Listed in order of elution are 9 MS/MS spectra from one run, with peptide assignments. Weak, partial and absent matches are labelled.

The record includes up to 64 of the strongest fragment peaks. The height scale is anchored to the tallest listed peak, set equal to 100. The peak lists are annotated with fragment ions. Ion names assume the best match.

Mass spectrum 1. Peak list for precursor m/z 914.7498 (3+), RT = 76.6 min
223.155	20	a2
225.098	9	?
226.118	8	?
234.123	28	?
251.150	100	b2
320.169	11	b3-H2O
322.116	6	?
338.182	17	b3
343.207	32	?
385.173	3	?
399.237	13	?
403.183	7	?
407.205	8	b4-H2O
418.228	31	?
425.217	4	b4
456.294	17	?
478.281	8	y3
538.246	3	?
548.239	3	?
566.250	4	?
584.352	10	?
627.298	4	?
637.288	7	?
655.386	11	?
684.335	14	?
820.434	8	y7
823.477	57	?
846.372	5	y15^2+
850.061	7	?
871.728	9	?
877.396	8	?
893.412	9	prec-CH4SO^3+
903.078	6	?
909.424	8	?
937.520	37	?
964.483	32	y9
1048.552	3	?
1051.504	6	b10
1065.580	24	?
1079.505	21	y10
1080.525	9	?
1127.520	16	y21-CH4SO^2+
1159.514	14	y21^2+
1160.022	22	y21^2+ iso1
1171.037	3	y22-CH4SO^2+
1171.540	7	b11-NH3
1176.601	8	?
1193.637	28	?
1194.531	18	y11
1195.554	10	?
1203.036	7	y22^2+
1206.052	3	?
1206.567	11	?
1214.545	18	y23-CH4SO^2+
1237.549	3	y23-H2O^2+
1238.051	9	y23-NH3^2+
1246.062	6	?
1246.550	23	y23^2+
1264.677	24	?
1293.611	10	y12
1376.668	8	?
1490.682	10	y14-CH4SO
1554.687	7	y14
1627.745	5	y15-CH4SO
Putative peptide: LHSSPQMAAQHNM(+15.99)VDDGSGGVEIW(+3.99)R
Estimated probability: 40%
Measured neutral mass: 2741.228 Da

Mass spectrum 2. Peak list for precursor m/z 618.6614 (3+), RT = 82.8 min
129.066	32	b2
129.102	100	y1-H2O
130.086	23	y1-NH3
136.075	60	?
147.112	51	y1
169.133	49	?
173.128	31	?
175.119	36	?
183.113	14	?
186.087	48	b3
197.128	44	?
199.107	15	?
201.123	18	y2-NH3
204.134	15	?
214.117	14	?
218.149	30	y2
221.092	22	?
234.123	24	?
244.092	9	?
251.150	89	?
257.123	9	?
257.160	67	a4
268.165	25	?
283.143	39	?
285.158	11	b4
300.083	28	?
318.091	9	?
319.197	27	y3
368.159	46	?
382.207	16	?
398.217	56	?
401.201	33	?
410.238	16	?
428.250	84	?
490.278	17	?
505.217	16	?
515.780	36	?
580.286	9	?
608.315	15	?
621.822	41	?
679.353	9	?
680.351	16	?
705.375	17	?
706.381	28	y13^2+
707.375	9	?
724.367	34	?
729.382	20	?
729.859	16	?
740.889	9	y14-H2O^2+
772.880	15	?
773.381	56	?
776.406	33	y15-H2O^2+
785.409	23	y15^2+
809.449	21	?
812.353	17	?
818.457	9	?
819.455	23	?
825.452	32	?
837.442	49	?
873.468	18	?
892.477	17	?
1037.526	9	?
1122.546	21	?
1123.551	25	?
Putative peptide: AGGVASGLNH(+15.99)VLTNDLTAK
Estimated probability: 30%
Measured neutral mass: 1852.962 Da

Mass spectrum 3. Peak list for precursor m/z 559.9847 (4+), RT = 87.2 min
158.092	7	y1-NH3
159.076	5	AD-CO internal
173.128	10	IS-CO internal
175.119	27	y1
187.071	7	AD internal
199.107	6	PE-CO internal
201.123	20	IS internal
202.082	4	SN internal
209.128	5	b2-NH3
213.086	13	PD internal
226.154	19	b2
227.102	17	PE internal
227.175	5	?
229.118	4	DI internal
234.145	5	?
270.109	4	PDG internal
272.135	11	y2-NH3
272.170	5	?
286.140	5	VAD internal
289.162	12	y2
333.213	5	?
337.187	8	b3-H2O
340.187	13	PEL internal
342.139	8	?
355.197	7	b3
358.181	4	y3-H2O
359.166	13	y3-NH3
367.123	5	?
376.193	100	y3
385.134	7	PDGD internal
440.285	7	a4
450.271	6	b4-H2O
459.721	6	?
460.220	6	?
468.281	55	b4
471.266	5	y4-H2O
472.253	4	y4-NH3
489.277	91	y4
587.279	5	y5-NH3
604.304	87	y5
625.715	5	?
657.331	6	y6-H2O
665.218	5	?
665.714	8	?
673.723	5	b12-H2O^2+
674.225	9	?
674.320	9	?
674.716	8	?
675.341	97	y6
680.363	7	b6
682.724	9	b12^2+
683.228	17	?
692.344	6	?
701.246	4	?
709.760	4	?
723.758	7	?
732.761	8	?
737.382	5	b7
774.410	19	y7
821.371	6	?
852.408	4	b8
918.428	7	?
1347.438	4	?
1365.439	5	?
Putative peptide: KPELPDGDNDDDVVADISNR and an iron(III) ion in place of three protons (+52.911 Da), position not fixed by the fragments
Estimated probability: 90%
Protein match: Scinderin (Scin, Q60604)
Measured neutral mass: 2235.910 Da

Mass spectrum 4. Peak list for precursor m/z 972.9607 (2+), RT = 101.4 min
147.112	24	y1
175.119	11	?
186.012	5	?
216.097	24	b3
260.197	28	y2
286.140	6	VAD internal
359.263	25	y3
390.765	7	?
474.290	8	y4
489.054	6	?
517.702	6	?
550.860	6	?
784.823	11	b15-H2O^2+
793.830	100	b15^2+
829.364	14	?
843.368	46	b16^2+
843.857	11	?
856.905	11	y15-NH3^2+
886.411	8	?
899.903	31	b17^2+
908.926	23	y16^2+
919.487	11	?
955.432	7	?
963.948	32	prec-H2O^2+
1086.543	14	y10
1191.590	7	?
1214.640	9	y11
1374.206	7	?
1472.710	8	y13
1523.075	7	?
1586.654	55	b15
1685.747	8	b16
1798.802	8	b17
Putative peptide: GASQEEEKGAEYVADVLK with a sodium ion in place of a proton (+21.982 Da); the site is not settled
Estimated probability: 90%
Protein match: Scinderin (Scin, Q60604)
Measured neutral mass: 1943.907 Da

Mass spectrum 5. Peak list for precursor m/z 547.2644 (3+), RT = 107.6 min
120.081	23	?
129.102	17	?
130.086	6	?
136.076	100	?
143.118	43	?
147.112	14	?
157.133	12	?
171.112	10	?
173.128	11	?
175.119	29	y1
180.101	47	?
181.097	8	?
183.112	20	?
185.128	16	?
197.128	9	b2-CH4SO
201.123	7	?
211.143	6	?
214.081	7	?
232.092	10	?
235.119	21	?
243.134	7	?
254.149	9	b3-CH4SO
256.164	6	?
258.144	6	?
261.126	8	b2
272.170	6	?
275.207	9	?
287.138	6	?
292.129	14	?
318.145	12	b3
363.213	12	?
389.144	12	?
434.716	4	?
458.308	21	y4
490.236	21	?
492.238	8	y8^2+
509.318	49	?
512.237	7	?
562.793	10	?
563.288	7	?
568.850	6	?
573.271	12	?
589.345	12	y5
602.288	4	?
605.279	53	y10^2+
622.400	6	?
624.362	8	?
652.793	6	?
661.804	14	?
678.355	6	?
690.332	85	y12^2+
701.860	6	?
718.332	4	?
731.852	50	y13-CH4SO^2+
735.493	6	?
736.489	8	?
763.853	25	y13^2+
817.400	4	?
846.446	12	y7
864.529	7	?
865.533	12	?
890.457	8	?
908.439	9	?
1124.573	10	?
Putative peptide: IM(+15.99)GIPEDEQMGLLR with a sodium ion in place of a proton (+21.982 Da); the site is not settled
Estimated probability: 90%
Protein match: Myosin-9 (Myh9, Q8VDD5)
Measured neutral mass: 1638.771 Da

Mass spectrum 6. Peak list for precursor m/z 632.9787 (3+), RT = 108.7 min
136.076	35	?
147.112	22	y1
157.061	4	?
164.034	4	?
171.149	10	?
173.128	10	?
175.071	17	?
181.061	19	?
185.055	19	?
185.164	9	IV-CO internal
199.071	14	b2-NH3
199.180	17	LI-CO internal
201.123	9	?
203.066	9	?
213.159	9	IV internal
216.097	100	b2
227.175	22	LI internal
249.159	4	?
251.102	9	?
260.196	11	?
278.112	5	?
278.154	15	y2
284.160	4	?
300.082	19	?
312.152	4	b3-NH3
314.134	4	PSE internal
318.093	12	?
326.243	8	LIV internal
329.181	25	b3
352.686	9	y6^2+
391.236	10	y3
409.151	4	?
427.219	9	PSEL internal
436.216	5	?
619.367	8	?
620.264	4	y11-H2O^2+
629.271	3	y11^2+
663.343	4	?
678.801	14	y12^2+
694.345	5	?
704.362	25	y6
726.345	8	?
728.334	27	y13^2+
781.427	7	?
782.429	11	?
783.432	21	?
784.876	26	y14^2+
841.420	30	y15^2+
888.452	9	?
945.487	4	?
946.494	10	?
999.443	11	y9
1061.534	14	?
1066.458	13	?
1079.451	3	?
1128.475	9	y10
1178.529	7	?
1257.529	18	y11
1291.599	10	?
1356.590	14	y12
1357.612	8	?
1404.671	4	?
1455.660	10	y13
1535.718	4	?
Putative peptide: SQLIVVEEGSEPSELMK and a sodium ion in place of a proton (+21.982 Da), position not fixed by the fragments
Estimated probability: 90%
Protein match: Scinderin (Scin, Q60604)
Measured neutral mass: 1895.914 Da

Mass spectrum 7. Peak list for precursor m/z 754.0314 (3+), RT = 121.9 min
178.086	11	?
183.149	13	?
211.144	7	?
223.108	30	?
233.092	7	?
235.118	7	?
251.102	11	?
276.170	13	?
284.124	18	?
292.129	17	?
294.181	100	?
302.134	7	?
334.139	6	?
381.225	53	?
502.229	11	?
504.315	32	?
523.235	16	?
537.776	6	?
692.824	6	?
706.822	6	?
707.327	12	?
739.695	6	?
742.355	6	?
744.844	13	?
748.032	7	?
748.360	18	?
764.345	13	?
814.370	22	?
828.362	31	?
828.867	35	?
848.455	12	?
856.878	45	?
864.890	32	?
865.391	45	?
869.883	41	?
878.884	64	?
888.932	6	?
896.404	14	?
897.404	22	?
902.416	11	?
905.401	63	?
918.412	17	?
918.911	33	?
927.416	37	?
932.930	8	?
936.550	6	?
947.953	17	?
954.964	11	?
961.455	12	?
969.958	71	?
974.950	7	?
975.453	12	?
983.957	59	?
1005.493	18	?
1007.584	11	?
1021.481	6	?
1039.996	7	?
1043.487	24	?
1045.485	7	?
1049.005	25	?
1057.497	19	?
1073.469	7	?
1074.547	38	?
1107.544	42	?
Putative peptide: unassigned
Measured neutral mass: 2259.072 Da

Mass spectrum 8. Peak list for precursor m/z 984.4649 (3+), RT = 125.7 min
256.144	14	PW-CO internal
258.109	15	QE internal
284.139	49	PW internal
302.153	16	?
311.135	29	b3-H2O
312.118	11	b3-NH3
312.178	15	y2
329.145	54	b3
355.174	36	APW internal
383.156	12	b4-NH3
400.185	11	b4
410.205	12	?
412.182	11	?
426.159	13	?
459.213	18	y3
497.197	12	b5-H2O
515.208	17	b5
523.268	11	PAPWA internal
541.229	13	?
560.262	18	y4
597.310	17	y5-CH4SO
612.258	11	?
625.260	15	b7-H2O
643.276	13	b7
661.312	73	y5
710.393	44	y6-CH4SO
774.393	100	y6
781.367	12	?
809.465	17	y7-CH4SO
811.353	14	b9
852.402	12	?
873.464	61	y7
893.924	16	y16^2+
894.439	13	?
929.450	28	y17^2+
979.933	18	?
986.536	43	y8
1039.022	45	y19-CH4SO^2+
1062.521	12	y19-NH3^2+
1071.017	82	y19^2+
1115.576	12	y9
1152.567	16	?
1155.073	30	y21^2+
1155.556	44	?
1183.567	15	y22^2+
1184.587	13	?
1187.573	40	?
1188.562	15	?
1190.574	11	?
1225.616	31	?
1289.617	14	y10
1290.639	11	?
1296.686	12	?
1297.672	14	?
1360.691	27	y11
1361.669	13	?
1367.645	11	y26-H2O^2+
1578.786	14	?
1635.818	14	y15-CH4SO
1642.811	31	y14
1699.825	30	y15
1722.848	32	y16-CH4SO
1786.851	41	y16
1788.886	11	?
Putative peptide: AQEADAGPAPWASGPNAAC(+71.04)ELVLTTM(+15.99)HR
Estimated probability: 70%
Measured neutral mass: 2950.373 Da

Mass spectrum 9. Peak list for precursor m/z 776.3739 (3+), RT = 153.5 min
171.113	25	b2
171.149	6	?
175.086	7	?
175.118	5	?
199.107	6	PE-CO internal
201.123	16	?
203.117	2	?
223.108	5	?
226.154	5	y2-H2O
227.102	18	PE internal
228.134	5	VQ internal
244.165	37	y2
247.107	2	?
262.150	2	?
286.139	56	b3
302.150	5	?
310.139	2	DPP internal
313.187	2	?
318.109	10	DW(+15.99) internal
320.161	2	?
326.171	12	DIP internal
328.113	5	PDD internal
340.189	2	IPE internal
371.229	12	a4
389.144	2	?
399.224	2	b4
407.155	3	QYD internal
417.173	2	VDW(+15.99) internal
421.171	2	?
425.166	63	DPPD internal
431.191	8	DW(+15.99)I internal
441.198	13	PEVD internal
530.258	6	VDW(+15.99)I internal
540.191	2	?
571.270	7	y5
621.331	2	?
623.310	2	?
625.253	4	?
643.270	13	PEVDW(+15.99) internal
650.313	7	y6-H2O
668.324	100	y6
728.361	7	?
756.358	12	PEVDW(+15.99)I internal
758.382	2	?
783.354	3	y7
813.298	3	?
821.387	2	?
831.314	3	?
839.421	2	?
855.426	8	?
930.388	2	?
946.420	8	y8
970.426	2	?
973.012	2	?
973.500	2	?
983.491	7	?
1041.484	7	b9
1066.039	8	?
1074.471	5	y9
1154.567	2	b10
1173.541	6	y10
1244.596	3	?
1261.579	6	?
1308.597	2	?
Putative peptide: GLDIPEVDW(+15.99)IVQYDPPDDPK
Estimated probability: 75%
Measured neutral mass: 2326.100 Da

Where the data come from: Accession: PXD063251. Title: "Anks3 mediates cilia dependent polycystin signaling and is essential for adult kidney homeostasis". Biological source: Mus musculus. Recorded for this sample: strain: Pkd1 flox/flox; Pax8rtTA; TetOCre; material: primary kidney cell culture; extract: anti-Anks3 immunoprecipitate, 75 kDa gel band. The peptides result from digestion with trypsin. Instrument used: Q Exactive Plus.